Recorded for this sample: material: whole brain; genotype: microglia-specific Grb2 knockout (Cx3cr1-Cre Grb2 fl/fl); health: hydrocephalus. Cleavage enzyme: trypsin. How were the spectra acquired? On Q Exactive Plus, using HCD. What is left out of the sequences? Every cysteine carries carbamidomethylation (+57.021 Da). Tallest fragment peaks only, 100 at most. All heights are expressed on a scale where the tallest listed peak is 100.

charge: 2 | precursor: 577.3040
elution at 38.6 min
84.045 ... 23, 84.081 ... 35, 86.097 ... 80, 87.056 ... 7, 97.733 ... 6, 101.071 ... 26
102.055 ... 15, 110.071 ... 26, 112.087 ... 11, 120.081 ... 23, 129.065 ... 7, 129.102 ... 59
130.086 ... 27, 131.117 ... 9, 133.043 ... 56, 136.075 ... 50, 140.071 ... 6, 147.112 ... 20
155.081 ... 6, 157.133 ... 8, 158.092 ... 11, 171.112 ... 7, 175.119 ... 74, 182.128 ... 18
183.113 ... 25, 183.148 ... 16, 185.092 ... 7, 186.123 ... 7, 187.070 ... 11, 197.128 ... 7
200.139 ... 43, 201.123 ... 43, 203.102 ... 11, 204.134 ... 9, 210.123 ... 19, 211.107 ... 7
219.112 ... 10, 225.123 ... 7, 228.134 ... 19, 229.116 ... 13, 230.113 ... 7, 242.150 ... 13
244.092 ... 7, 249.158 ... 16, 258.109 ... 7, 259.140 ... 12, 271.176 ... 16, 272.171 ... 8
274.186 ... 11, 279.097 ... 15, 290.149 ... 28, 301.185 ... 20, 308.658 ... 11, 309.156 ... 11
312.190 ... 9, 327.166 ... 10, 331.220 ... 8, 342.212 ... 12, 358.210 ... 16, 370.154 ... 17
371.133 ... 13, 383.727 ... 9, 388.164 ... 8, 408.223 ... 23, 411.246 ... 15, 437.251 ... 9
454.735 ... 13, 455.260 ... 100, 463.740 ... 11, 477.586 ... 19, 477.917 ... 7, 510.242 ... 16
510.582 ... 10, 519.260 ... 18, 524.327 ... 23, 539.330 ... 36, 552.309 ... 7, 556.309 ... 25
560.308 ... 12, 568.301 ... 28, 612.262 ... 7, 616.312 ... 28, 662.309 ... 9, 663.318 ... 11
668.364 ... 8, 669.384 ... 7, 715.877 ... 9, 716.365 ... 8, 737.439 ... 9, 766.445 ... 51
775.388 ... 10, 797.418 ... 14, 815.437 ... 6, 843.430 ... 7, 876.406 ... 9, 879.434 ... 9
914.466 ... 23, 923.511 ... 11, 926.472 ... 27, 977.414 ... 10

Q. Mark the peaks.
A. 84.045 [Q-NH3 immonium], 84.081 [K-NH3 immonium], 86.097 [L/I immonium], 101.071 [a1], 129.102 [y1-H2O], 130.086 [y1-NH3], 133.043 [C(cam) immonium], 147.112 [y1], 186.123 [y2-H2O], 200.139 [a2], 204.134 [y2], 210.123 [b2-H2O], 211.107 [b2-NH3], 228.134 [b2], 301.185 [y3], 309.156 [internal PGPG], 312.190 [internal PLT], 358.210 [y4], 370.154 [b3-H2O], 371.133 [b3-NH3], 383.727 [y8²⁺], 388.164 [b3], 454.735 [y9-H2O²⁺], 455.260 [y5], 463.740 [y9²⁺], 556.309 [y6], 568.301 [parent-H2O²⁺], 669.384 [y7], 766.445 [y8], 926.472 [y9]

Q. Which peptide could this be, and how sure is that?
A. {"QVCPLTPGPGK": "high"}

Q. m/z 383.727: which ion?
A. The signal at m/z 383.727 is annotated y8²⁺: the last 8 residues (PLTPGPGK), charge 2+.

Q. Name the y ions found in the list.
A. y1, y2, y3, y4, y5, y6, y7, y8 and y9.